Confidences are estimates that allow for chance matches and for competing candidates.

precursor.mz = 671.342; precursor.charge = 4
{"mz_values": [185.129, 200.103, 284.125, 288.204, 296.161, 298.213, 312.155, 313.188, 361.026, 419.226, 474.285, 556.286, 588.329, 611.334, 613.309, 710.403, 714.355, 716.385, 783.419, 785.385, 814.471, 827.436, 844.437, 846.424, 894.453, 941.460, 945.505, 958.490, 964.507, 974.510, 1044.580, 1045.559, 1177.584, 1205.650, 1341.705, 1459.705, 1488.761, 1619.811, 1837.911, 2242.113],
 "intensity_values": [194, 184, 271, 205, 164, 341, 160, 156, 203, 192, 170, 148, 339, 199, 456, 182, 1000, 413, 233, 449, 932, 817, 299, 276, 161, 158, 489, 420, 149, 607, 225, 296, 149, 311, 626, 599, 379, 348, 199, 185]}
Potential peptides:
1. QALQGVTFHLQPGEMAFLTGHSGAGK: fairly confident, 90%
Elemental formula: C119H184N34O35S
Calculated mass: 2681.3384 Da
Source protein: Cell division ATP-binding protein FtsE (ftsE, A0A0X4CUB5)
Taxon: Enterobacter cloacae
Observed mass: 2681.339 Da
Residues the ladder does not order: Q1-A2, G5-F8, H9-Q11, P12-A16, S22-K26
Fragment assignments: 419.226 (y5), 556.286 (y6), 613.309 (y7), 714.355 (y8), 827.436 (y9), 974.510 (y10), 1459.705 (y15), 1837.911 (y18), 2242.113 (y22), 200.103 (b2), 313.188 (b3), 785.385 (y16-H2O 2+), 296.161 (b3-NH3), 964.507 (b9-H2O), 1205.650 (b11-H2O), 1488.761 (b14-H2O), 1619.811 (b15-H2O), 846.424 (b16-NH3 2+), 185.129 (internal AL), 284.125 (internal PGE)

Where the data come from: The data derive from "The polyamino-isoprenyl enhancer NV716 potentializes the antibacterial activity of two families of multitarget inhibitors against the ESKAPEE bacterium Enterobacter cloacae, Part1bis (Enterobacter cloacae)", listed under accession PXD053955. The biological source of the sample is Enterobacter cloacae. Enzyme: trypsin. Data were collected on Q Exactive Plus. Charge deconvolution was applied to those fragments whose charge was readable.